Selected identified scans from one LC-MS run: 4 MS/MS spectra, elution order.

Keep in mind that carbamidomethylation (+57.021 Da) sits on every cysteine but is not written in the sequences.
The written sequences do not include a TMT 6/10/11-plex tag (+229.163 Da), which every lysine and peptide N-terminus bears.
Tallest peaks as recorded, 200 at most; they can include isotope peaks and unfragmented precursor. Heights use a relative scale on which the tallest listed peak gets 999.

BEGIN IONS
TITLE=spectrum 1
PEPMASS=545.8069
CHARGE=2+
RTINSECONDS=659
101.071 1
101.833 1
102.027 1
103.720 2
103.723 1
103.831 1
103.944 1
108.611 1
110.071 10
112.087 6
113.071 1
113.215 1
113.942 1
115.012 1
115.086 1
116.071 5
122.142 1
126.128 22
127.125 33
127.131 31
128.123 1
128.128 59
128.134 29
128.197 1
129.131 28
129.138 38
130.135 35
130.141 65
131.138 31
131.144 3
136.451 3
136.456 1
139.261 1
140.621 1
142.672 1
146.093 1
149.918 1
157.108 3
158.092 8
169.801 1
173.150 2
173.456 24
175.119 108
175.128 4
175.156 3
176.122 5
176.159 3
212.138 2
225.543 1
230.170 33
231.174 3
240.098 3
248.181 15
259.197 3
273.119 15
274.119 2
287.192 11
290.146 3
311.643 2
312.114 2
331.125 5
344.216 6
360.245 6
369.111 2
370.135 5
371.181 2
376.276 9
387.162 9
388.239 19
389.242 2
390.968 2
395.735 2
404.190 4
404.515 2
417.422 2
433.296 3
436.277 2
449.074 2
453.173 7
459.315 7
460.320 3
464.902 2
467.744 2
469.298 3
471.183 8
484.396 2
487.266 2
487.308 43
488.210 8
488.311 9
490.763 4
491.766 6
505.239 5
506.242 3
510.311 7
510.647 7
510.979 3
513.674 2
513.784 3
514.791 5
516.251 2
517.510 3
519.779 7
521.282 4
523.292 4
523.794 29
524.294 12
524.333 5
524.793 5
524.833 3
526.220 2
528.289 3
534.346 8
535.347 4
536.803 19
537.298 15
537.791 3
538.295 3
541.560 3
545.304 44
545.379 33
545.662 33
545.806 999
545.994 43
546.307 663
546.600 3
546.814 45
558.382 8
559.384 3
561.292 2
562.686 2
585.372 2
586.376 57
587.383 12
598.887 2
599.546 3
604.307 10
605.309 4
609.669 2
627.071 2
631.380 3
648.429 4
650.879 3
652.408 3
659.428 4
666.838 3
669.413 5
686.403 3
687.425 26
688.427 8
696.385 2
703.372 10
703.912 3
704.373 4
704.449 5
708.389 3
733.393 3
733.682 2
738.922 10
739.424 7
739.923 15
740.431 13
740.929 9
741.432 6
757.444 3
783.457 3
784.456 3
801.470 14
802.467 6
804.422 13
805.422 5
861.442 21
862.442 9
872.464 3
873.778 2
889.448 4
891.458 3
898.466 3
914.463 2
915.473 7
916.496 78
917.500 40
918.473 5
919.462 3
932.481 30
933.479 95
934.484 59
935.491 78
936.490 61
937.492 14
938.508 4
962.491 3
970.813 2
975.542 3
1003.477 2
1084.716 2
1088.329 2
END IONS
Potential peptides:
1) GTVVTNDR	secure, 99%
PTMs: only the fixed ones | Bond coverage: 7 of 7 | Organism: Homo sapiens | Order taken from the database: none
Peak labels: immonium R-NH3 = 112.087, reporter ion = 126.128, reporter ion = 127.125, reporter ion = 127.131, reporter ion = 128.123, reporter ion = 128.128, reporter ion = 128.134, reporter ion = 129.131, reporter ion = 129.138, reporter ion = 130.135, reporter ion = 130.141, reporter ion = 131.138, reporter ion = 131.144, y1-H2O = 157.108, y1-NH3 = 158.092, y1 = 175.119, y1+i = 176.122, whole tag = 230.170, whole tag+i = 231.174, a1 = 259.197, y2-NH3 = 273.119, y2-NH3+i = 274.119, b1 = 287.192, y2 = 290.146, int(TND) = 331.125, a2 = 360.245, y3-NH3 = 387.162, b2 = 388.239, b2+i = 389.242, y3 = 404.190, a3 = 459.315, a3+i = 460.320, b3-H2O = 469.298, b3 = 487.308, y4-NH3 = 488.210, b3+i = 488.311, y4 = 505.239, y4+i = 506.242, p-H2O(2+) = 536.803, p-NH3(2+) = 537.298, p(2+) = 545.806, p(2+)+i = 546.307, p(2+)+2i = 546.814, a4 = 558.382, a4+i = 559.384, b4 = 586.376, b4+i = 587.383, y5 = 604.307, y5+i = 605.309, a5 = 659.428, b5-H2O = 669.413, b5 = 687.425, b5+i = 688.427, y6 = 703.372, y6+i = 704.373, b6-H2O = 783.457, b6-H2O+i = 784.456, b6 = 801.470, b6+i = 802.467, y7 = 804.422, y7+i = 805.422, b7 = 916.496, b7+i = 917.500

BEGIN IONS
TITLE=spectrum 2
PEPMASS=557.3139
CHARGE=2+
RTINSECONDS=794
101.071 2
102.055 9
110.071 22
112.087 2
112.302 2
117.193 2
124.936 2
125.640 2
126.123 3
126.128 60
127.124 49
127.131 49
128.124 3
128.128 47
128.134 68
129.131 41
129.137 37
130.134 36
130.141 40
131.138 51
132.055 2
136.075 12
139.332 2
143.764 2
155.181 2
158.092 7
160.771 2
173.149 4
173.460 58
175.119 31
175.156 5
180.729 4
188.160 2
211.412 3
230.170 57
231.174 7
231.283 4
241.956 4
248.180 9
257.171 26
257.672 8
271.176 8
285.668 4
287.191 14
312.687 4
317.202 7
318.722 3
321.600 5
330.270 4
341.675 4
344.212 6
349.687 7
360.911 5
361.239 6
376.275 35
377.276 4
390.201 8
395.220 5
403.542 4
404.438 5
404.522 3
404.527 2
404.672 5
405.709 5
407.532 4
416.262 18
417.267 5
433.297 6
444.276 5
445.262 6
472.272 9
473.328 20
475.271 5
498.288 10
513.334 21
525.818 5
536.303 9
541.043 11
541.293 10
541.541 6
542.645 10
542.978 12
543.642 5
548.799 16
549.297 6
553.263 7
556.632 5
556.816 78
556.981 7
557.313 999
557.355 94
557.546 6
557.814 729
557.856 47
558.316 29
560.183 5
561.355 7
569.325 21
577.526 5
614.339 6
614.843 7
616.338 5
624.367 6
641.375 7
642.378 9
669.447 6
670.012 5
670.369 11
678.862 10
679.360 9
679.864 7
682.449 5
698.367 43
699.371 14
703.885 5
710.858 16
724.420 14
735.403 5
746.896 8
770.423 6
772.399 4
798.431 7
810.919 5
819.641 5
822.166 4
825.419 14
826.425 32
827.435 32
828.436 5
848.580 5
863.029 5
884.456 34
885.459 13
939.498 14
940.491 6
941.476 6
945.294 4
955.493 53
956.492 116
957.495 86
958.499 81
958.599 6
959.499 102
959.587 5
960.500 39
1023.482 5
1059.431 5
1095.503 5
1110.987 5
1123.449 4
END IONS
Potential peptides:
1) GPNAEQLR	probable, 95%
PTMs: only the fixed ones | Bond coverage: 6 of 7 | Organism: Homo sapiens | Order taken from the database: P2-N3
Peak labels: immonium Q = 101.071, immonium E = 102.055, immonium R-NH3 = 112.087, reporter ion = 126.123, reporter ion = 126.128, reporter ion = 127.124, reporter ion = 127.131, reporter ion = 128.124, reporter ion = 128.128, reporter ion = 128.134, reporter ion = 129.131, reporter ion = 129.137, reporter ion = 130.134, reporter ion = 130.141, reporter ion = 131.138, y1-NH3 = 158.092, y1 = 175.119, whole tag = 230.170, whole tag+i = 231.174, y2-NH3 = 271.176, b1 = 287.191, y7-NH3(2+) = 405.709, y3 = 416.262, y3+i = 417.267, b3 = 498.288, p-NH3(2+) = 548.799, p-NH3(2+)+i = 549.297, p(2+) = 557.313, p(2+)+i = 557.814, p(2+)+2i = 558.316, b4 = 569.325, y5 = 616.338, a5 = 670.369, b5 = 698.367, b5+i = 699.371, a6 = 798.431, b6 = 826.425, b6+i = 827.435, b6+2i = 828.436, b7 = 939.498

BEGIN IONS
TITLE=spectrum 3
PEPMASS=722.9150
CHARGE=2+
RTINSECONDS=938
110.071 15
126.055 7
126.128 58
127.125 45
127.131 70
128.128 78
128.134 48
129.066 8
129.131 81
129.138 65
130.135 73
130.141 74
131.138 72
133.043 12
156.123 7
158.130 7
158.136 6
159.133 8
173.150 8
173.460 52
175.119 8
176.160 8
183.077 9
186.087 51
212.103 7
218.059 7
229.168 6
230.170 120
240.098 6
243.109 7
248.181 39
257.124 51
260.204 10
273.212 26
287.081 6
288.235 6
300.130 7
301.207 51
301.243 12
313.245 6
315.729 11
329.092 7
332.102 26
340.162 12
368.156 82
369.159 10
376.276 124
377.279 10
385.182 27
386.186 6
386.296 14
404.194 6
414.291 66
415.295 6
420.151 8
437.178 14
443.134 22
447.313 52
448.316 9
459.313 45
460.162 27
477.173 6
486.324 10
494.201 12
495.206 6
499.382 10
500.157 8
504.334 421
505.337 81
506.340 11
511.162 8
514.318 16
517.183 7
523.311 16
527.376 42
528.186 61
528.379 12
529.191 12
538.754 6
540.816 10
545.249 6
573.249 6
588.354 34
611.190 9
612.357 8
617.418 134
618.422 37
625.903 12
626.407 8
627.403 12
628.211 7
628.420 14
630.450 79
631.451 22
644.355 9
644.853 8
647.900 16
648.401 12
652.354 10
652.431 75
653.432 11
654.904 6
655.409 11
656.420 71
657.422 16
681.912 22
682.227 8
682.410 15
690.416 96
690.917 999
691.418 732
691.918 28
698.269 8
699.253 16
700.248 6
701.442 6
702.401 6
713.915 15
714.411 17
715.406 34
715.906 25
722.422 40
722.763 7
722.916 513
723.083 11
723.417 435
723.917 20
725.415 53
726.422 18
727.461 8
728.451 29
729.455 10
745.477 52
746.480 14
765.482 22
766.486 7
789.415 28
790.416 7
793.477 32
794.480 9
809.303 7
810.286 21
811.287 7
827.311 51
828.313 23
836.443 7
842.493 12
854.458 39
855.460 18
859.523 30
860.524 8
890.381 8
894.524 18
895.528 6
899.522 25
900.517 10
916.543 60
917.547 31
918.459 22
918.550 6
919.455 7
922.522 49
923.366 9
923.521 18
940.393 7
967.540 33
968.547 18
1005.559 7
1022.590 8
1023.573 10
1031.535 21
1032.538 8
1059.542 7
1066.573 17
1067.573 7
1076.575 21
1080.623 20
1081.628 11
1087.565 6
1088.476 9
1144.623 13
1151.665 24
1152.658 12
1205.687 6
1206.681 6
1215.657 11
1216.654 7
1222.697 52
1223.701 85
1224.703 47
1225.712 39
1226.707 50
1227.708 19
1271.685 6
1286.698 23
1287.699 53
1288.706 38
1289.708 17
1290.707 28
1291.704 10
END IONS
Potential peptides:
1) ALIEHEM[+15.9949]K	secure, 99%
PTMs: oxidation on M7 | Bond coverage: 7 of 7 | Organism: Homo sapiens | Order taken from the database: none
Peak labels: immonium H = 110.071, reporter ion = 126.128, reporter ion = 127.125, reporter ion = 127.131, reporter ion = 128.128, reporter ion = 128.134, reporter ion = 129.131, reporter ion = 129.138, reporter ion = 130.135, reporter ion = 130.141, reporter ion = 131.138, whole tag = 230.170, a1 = 273.212, b1 = 301.207, y1 = 376.276, y1+i = 377.279, a2 = 386.296, b2 = 414.291, b2+i = 415.295, y2-CH4SO = 459.313, a3 = 499.382, y2 = 523.311, b3 = 527.376, b3+i = 528.379, y3-CH4SO = 588.354, a4 = 628.420, y3 = 652.354, b4 = 656.420, b4+i = 657.422, p-CH4SO(2+) = 690.917, p-CH4SO(2+)+i = 691.418, p-CH4SO(2+)+2i = 691.918, p-H2O(2+) = 713.915, p-H2O(2+)+i = 714.411, p(2+) = 722.916, p(2+)+i = 723.417, p(2+)+2i = 723.917, y4-CH4SO = 725.415, y4-CH4SO+i = 726.422, a5 = 765.482, a5+i = 766.486, y4 = 789.415, y4+i = 790.416, b5 = 793.477, b5+i = 794.480, y5-CH4SO = 854.458, y5-CH4SO+i = 855.460, a6 = 894.524, a6+i = 895.528, y5 = 918.459, y5+i = 919.455, b6 = 922.522, b6+i = 923.521, y6-CH4SO = 967.540, y6-CH4SO+i = 968.547, b7-CH4SO = 1005.559, y6 = 1031.535, y6+i = 1032.538, y7-CH4SO = 1080.623, y7-CH4SO+i = 1081.628, y7 = 1144.623

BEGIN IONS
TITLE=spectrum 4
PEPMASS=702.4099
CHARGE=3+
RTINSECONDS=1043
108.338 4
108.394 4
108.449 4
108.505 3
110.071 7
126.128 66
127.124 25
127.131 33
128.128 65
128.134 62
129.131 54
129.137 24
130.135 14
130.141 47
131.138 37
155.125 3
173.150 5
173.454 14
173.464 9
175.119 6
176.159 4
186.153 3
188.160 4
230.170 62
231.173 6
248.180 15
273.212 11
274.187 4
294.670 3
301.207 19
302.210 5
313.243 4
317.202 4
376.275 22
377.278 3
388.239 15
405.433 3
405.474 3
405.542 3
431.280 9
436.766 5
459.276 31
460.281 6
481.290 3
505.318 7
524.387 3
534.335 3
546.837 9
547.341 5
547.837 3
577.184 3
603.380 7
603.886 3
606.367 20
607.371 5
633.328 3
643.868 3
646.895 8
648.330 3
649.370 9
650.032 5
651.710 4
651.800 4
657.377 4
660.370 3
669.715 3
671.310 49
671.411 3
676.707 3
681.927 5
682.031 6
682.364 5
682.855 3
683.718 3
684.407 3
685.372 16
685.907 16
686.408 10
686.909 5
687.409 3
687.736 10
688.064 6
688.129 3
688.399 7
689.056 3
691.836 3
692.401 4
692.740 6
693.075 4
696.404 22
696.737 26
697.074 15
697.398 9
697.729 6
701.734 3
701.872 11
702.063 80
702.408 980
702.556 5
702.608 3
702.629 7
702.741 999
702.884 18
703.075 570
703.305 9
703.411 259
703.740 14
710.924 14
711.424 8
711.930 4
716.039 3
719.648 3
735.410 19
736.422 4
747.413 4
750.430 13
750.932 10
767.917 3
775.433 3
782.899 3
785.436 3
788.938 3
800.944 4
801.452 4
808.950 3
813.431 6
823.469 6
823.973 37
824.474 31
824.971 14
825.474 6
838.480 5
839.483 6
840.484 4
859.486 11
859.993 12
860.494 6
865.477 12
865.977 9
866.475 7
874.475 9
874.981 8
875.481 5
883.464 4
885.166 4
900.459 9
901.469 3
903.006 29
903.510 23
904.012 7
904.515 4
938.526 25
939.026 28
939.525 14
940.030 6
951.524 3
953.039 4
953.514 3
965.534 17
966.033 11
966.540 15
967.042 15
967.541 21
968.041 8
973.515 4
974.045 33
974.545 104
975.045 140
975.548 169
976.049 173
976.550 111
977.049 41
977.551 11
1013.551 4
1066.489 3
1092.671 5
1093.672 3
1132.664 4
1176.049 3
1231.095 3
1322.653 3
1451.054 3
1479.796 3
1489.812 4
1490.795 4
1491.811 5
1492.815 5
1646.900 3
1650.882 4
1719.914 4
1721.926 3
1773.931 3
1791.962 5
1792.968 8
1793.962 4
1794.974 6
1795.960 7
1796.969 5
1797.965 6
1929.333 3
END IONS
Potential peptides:
1) ASAPEQSLKETEK	secure, 99%
PTMs: only the fixed ones | Bond coverage: 11 of 12 | Organism: Homo sapiens | Order taken from the database: P4-E5
Peak labels: reporter ion = 126.128, reporter ion = 127.124, reporter ion = 127.131, reporter ion = 128.128, reporter ion = 128.134, reporter ion = 129.131, reporter ion = 129.137, reporter ion = 130.135, reporter ion = 130.141, reporter ion = 131.138, whole tag = 230.170, whole tag+i = 231.173, a1 = 273.212, b1 = 301.207, b1+i = 302.210, y1 = 376.275, y1+i = 377.278, b2 = 388.239, a3 = 431.280, b3 = 459.276, b3+i = 460.281, y2 = 505.318, y5(2+) = 546.837, y5(2+)+i = 547.341, y5(2+)+2i = 547.837, y6(2+) = 603.380, y6(2+)+i = 603.886, y3 = 606.367, y3+i = 607.371, y7(2+) = 646.895, a5 = 657.377, b5 = 685.372, b9(2+) = 685.907, b9(2+)+i = 686.408, b9(2+)+2i = 686.909, b9(2+)+3i = 687.409, p-H2O(3+) = 696.404, p-H2O(3+)+i = 696.737, p-H2O(3+)+2i = 697.074, p(3+) = 702.408, y8(2+) = 710.924, y8(2+)+i = 711.424, y8(2+)+2i = 711.930, y4 = 735.410, b10(2+) = 750.430, b10(2+)+i = 750.932, a6 = 785.436, b11(2+) = 800.944, b11(2+)+i = 801.452, b6 = 813.431, y10(2+) = 823.973, y10(2+)+i = 824.474, y10(2+)+2i = 824.971, y10(2+)+3i = 825.474, y11(2+) = 859.486, y11(2+)+i = 859.993, y11(2+)+2i = 860.494, b12(2+) = 865.477, b12(2+)+i = 865.977, b12(2+)+2i = 866.475, b7 = 900.459, b7+i = 901.469, y12(2+) = 903.006, y12(2+)+i = 903.510, y12(2+)+2i = 904.012, y12(2+)+3i = 904.515, b8 = 1013.551, y5 = 1092.671, y5+i = 1093.672

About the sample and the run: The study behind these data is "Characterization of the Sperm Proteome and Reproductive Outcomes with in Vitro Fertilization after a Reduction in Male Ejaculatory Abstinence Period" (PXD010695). The sample material stems from Homo sapiens. Experimental condition: material: sperm from semen; clinical group: normal. Cleaved with trypsin. The measurements used Orbitrap Fusion as the mass spectrometer and HCD for fragmentation.